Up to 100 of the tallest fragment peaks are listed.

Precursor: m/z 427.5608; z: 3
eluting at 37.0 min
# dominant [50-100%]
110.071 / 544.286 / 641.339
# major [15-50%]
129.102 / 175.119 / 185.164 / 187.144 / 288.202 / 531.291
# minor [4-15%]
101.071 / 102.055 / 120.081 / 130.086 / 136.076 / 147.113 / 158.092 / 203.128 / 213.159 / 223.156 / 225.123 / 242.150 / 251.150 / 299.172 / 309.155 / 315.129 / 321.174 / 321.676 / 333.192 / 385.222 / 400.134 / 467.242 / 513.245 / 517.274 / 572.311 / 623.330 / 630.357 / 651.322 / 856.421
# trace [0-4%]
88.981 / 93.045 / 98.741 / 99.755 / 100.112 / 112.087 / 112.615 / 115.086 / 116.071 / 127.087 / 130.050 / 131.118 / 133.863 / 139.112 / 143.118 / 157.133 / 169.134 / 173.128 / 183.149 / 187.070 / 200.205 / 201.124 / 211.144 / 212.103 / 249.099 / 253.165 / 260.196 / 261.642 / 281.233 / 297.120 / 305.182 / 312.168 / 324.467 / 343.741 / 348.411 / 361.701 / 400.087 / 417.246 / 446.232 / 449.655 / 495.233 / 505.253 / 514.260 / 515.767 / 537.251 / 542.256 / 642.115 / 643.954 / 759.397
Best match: HLRDEVNELR (99%)
Modifications: none; Calculated monoisotopic mass: 1279.6633 Da; Observed mass: 1279.661 Da; Order taken from the database: R3-D4
Assignments: 102.06 (imm E); 110.07 (imm H); 112.09 (imm R-NH3); 158.09 (y(1)-NH3); 175.12 (y(1)); 223.16 (a(2)); 251.15 (b(2)); 261.64 (b(4)^2); 288.20 (y(2)); 385.22 (LRD internal); 417.25 (y(3)); 505.25 (b(4)-NH3); 514.26 (y(4)-NH3); 515.77 (y(8)^2); 531.29 (y(4)); 572.31 (y(9)^2); 623.33 (a(5)); 630.36 (y(5)); 651.32 (b(5)); 759.40 (y(6)); 856.42 (y(7)-H2O)

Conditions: The sample material stems from Schistosoma mansoni. Experimental condition: material: esophageal fragment of adult worm; time: adult, 45 days after mouse infection. enzyme=trypsin. Acquisition instrument: Q Exactive HF.